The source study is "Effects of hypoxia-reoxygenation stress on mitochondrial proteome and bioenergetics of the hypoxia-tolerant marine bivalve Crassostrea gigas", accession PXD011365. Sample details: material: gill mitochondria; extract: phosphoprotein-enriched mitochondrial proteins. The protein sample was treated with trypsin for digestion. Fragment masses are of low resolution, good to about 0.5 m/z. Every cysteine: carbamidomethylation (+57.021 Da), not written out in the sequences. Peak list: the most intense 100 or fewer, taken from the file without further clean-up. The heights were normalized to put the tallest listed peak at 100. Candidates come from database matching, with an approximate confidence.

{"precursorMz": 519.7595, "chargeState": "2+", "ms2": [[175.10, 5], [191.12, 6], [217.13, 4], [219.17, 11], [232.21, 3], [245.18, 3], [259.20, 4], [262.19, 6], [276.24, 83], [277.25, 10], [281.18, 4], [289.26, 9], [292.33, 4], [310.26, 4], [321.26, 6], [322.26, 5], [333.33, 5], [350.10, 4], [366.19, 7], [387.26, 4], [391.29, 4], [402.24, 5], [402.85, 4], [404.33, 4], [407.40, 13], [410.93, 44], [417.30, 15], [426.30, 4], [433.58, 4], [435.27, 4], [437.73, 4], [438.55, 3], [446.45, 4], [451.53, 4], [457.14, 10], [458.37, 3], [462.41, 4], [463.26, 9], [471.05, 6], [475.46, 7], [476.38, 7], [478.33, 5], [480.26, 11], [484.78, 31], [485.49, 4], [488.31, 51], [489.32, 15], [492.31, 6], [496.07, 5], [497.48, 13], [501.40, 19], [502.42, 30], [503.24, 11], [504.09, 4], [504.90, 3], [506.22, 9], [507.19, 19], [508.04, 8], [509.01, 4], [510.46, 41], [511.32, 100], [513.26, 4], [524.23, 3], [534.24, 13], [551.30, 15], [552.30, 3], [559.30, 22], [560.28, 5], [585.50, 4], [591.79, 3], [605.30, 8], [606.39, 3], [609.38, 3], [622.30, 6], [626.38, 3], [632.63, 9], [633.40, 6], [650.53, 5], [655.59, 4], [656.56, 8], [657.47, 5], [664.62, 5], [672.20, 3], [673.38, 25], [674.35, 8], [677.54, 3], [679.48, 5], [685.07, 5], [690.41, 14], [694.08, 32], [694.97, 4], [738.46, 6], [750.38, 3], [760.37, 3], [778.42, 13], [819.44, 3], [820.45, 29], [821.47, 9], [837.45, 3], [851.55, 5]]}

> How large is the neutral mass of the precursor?
Subtract 1.00728 from the m/z and multiply the result by 2: 1037.504 Da.

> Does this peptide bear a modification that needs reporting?
No modification to report.

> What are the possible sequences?
1. FAFNAAQNR (confidence 0.99)

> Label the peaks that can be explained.
175.10 (y1) | 289.26 (y2) | 417.30 (y3) | 488.31 (y4) | 559.30 (y5) | 673.38 (y6) | 820.45 (y7) | 410.93 (y7^2) | 219.17 (b2) | 366.19 (b3) | 480.26 (b4) | 551.30 (b5) | 622.30 (b6) | 750.38 (b7) | 463.26 (b4-NH3) | 534.24 (b5-NH3) | 605.30 (b6-NH3) | 191.12 (a2) | 510.46 (prec-H2O^2) | 489.32 (y4+i) | 552.30 (b5+i) | 560.28 (y5+i) | 606.39 (b6-NH3+i) | 674.35 (y6+i) | 821.47 (y7+i)